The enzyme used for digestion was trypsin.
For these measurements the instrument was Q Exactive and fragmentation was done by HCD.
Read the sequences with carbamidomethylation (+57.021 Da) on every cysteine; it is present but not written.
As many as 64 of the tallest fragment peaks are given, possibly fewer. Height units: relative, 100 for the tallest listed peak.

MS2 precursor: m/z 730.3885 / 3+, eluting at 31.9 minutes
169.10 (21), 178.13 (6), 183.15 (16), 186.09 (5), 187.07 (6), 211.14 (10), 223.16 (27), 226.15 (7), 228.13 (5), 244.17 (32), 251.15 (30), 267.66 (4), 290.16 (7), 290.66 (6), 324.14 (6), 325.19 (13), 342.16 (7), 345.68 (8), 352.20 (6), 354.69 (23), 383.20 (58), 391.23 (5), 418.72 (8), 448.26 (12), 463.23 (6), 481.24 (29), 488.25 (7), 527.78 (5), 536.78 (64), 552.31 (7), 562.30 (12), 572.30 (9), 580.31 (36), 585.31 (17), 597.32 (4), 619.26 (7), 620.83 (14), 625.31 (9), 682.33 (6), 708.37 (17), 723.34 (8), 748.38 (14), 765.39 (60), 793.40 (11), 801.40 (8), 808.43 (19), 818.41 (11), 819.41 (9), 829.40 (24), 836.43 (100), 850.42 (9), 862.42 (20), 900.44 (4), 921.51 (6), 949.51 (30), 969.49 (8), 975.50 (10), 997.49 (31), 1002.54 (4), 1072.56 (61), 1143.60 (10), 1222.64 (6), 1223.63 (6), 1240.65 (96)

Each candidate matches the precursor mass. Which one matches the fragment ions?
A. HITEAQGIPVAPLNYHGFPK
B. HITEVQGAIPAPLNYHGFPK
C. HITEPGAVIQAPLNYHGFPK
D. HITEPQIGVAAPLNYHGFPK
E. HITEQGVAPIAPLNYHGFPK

Option B.

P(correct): 99%
Interpreted peaks: 244.17 -> y2; 391.23 -> y3; 448.26 -> y4; 585.31 -> y5; 748.38 -> y6; 862.42 -> y7; 975.50 -> y8; 488.25 -> y8²⁺; 1072.56 -> y9; 536.78 -> y9²⁺; 1143.60 -> y10; 572.30 -> y10²⁺; 1240.65 -> y11; 620.83 -> y11²⁺; 251.15 -> b2; 352.20 -> b3; 481.24 -> b4; 580.31 -> b5; 290.66 -> b5²⁺; 708.37 -> b6; 354.69 -> b6²⁺; 765.39 -> b7; 383.20 -> b7²⁺; 836.43 -> b8; 418.72 -> b8²⁺; 949.51 -> b9; 226.15 -> y2-H2O; 1223.63 -> y11-NH3; 463.23 -> b4-H2O; 562.30 -> b5-H2O; 345.68 -> b6-H2O²⁺; 818.41 -> b8-H2O; 223.16 -> a2; 552.31 -> a5; 808.43 -> a8; 921.51 -> a9; 169.10 -> PA internal; 183.15 -> IP-CO internal; 186.09 -> QG internal; 211.14 -> IP internal; 228.13 -> VQ internal; 325.19 -> PLN internal; 342.16 -> HGF internal; 625.31 -> PLNYH internal; 682.33 -> PLNYHG internal